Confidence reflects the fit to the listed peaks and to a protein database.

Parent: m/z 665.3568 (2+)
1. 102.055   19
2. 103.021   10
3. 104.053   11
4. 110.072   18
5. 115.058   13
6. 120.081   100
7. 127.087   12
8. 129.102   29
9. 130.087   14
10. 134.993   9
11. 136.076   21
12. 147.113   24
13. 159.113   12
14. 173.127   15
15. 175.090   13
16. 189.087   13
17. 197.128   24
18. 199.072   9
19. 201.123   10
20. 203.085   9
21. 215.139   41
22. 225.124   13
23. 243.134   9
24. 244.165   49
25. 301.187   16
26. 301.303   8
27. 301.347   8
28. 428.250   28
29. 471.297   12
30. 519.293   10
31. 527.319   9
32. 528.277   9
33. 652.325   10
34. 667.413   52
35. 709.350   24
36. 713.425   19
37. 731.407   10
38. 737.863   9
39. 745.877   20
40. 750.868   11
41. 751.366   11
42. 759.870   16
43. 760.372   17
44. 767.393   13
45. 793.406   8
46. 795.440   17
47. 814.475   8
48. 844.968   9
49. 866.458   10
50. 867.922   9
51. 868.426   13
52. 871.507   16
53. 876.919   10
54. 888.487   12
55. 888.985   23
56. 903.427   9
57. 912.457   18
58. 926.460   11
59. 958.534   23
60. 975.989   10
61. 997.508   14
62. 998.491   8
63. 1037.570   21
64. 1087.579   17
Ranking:
#1 EIESGFPVGLGPK (confidence 0.99)
Molecular formula: C61H96N14O19 | Error: +1.1 ppm | Matched intensity: 41% | Measured neutral mass: 1328.699 Da
Ions assigned:
102.055 a1+
120.081 imm F
129.102 y1-H2O+
130.087 y1-NH3+
147.113 y1+
215.139 a2+
225.124 b2-H2O+
243.134 b2+
244.165 y2+
301.187 y3+
471.297 y5+
667.413 y7+
814.475 y8+
871.507 y9+
958.534 y10+
1087.579 y11+

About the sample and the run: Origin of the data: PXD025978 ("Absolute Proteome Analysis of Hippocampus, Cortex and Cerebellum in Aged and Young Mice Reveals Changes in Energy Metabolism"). The material is from Mus musculus. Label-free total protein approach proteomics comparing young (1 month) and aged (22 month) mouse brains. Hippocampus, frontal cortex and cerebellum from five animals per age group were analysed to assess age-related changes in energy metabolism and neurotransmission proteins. Recorded for this sample: strain: C57BL/10J; extract: SDS lysate, MED FASP LysC and trypsin digest. Digestion protease: trypsin. Fragment spectra were generated by HCD and measured on Q Exactive HF.